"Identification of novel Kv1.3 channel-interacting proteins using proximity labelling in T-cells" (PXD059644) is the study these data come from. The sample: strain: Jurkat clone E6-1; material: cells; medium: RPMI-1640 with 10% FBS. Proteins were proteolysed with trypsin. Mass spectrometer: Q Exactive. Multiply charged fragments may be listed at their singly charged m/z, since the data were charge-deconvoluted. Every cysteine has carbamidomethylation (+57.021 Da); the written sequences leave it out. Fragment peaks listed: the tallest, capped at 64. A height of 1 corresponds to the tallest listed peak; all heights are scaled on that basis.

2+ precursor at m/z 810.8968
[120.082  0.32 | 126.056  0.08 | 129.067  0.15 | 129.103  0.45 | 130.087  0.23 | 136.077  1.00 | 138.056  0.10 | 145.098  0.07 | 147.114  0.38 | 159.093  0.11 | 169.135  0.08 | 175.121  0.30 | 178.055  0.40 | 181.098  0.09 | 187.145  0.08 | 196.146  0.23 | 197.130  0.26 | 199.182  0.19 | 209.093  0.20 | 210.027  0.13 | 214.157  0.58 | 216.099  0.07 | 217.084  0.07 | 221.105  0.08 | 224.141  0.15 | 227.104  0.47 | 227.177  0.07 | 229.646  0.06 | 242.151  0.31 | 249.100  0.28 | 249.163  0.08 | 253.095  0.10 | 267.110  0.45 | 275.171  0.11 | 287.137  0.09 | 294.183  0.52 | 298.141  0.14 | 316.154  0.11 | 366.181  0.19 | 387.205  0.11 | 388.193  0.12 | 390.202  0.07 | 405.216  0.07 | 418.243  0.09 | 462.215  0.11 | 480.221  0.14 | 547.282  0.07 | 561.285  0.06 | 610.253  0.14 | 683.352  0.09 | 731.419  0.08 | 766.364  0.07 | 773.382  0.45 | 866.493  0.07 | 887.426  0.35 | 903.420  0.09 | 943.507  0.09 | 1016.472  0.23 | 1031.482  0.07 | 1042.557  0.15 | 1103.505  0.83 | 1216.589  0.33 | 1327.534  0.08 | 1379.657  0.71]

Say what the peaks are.
136.077 -> immonium Y; 175.121 -> y1; 209.093 -> int(PE-H2O); 214.157 -> a2; 217.084 -> int(SE); 224.141 -> b2-H2O; 227.104 -> int(PE); 242.151 -> b2; 387.205 -> b3-H2O; 388.193 -> b3-NH3; 405.216 -> b3; 418.243 -> y4; 547.282 -> y5; 773.382 -> y7; 887.426 -> y8; 1016.472 -> y9; 1103.505 -> y10; 1216.589 -> y11; 1379.657 -> y12

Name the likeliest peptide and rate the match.
1. QIYLSENPEETAAR (99%)

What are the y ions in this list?
y1, y4, y5, y7, y8, y9, y10, y11 and y12.

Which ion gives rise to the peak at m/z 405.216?
For m/z 405.216, the assignment is b3: the first 3 residues (QIY), charge 1+.

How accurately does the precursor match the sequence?
theoretical_mz=810.8968; error=0.0 ppm.